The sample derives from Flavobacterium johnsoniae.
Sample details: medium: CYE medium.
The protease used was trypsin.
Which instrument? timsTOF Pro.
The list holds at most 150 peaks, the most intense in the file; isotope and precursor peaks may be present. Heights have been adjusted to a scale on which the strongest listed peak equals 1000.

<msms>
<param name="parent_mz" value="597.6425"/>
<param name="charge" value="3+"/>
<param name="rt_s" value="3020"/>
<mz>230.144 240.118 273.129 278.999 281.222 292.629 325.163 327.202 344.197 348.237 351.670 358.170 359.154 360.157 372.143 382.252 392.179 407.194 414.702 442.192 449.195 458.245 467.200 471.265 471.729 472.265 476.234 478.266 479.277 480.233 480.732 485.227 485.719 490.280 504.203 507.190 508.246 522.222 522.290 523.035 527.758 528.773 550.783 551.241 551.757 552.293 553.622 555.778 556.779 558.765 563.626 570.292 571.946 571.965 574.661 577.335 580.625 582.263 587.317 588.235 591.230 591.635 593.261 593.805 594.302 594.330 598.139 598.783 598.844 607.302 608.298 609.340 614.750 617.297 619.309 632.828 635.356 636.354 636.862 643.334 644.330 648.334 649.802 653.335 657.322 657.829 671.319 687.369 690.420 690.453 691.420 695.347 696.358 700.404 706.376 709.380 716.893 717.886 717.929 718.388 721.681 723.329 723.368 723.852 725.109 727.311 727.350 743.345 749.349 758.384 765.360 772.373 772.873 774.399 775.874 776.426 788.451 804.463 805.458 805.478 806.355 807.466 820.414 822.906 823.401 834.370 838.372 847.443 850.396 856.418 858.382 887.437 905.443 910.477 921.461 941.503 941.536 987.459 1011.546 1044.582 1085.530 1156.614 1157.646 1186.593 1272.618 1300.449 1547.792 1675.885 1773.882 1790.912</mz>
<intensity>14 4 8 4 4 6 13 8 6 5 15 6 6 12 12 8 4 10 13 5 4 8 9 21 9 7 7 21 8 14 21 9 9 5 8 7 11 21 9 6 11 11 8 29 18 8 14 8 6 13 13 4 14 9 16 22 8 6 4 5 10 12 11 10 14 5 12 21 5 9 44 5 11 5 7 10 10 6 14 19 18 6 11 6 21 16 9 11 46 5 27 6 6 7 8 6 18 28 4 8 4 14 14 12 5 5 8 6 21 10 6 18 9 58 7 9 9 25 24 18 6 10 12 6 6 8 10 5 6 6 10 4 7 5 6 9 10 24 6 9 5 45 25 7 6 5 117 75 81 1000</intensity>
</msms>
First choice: DKDYINTHNLVMVTK [0.99]
Elemental formula: C78H127N21O25S
Monoisotopic mass: 1789.9033 Da
Bonds covered: 13 of 14
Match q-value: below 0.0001
Organism: Flavobacterium johnsoniae
Peak annotations: 327.202 -> internal NLV, 359.154 -> b3, 392.179 -> internal DYI, 407.194 -> internal KDY, 458.245 -> internal NLVM, 467.200 -> internal NTHN, 471.265 -> y8^2+, 478.266 -> y4, 485.227 -> b8-H2O^2+, 485.719 -> b8-NH3^2+, 504.203 -> b4-H2O, 522.222 -> b4, 551.241 -> b9^2+, 570.292 -> y10-NH3^2+, 577.335 -> y5, 591.635 -> prec-H2O^3+, 617.297 -> b5-H2O, 635.356 -> y11^2+, 648.334 -> b11-H2O^2+, 657.322 -> b11^2+, 657.829 -> b11^2+ isotope, 690.420 -> y6, 691.420 -> y6 isotope, 716.893 -> y12^2+, 749.349 -> b6, 772.373 -> b13^2+, 772.873 -> b13^2+ isotope, 774.399 -> y13^2+, 804.463 -> y7, 822.906 -> b14^2+, 823.401 -> b14^2+ isotope, 850.396 -> b7, 941.536 -> y8, 987.459 -> b8, 1156.614 -> y10, 1547.792 -> y13, 1675.885 -> y14, 1790.912 -> prec